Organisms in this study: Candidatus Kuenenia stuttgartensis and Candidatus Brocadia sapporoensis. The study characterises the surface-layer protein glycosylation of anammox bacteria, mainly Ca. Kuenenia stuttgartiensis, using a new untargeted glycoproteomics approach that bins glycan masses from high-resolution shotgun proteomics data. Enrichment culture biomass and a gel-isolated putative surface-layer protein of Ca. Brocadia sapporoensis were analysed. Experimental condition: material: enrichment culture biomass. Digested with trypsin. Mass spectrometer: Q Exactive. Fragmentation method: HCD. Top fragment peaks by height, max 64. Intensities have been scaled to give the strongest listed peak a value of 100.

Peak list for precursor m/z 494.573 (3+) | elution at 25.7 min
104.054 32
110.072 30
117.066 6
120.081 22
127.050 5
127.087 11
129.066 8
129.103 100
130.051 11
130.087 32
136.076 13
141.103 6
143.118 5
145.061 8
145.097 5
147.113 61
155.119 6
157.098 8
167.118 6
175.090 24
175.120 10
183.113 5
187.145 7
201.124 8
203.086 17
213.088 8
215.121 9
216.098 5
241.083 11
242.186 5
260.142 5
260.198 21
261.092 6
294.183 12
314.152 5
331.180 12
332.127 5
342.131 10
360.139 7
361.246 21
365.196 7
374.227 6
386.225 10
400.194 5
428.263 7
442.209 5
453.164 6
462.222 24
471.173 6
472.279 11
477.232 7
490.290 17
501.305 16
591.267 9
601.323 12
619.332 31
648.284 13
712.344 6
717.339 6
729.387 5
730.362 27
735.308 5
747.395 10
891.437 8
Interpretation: KMAMEGSQEETLK
Confidence in the match: 0.99
Modifications: none
Formula: C60H104N16O23S2
Share of listed intensity explained: 67%
Precursor neutral mass: 1480.697 Da
Fragment matches: 104.054 = Imm-M, 117.066 = internal-GS-CO, 127.050 = internal-GS-H2O, 129.103 = y1-H2O, 130.087 = y1-NH3, 145.061 = internal-GS, 147.113 = y1, 175.090 = internal-MA-CO, 203.086 = internal-MA, 216.098 = internal-SQ, 242.186 = y2-H2O, 260.142 = b2, 260.198 = y2, 261.092 = internal-ME, 314.152 = b3-NH3, 331.180 = b3, 332.127 = internal-AME, 342.131 = internal-EET-H2O, 360.139 = internal-EET, 361.246 = y3, 365.196 = y6-H2O²⁺, 462.222 = b4, 472.279 = y4-H2O, 490.290 = y4, 591.267 = b5, 601.323 = y5-H2O, 619.332 = y5, 648.284 = b6, 729.387 = y6-H2O, 730.362 = y6-NH3, 735.308 = b7, 747.395 = y6, 891.437 = y8